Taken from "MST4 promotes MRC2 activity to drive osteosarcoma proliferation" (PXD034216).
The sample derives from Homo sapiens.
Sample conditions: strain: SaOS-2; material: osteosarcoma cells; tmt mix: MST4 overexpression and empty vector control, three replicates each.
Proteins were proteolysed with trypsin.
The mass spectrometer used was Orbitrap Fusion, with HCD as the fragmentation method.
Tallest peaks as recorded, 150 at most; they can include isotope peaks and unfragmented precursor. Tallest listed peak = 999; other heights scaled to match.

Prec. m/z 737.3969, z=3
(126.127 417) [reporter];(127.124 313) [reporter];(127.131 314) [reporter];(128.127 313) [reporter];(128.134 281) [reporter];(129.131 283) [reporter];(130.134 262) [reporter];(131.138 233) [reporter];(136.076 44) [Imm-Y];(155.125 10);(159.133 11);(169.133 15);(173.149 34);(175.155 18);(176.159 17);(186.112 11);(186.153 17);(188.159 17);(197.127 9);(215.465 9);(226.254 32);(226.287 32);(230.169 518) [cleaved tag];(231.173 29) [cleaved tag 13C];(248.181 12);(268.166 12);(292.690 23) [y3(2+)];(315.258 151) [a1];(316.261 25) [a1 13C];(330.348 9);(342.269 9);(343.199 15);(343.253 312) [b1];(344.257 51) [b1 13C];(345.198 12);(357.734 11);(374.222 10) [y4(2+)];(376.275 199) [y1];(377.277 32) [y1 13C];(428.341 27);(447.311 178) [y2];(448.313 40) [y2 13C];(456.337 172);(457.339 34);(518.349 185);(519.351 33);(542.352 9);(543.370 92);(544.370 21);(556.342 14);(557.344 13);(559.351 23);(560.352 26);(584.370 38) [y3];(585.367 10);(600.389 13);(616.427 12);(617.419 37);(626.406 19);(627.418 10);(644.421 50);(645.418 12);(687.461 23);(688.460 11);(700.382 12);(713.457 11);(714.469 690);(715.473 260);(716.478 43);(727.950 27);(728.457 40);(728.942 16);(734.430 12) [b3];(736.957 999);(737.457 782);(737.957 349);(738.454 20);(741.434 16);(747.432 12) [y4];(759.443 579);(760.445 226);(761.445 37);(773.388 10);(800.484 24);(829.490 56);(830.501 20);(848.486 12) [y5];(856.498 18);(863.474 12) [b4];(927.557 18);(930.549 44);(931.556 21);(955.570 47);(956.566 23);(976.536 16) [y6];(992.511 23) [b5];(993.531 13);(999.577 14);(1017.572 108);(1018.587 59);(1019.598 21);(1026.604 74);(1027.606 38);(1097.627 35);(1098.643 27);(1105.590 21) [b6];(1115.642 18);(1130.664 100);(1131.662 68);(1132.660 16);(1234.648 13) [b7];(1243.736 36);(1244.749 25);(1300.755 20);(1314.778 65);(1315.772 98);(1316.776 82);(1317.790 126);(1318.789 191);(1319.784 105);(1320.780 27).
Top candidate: [+229.1629]-LYK[+100.0160]EELEQTYHAK[+229.1629]
ID confidence: 0.90
Not ruled out: none in contention
Elemental formula: C95[13C]8H158N20[15N]2O31
Precursor error: +0.7 ppm
Bond coverage: 11 of 12
Protein match: Lamin-B1 (LMNB1, P20700)
Location: 259-271
Protein's organism: Homo sapiens
Observed mass: 2209.169 Da
Order not fixed by the main ion series: Y2-K3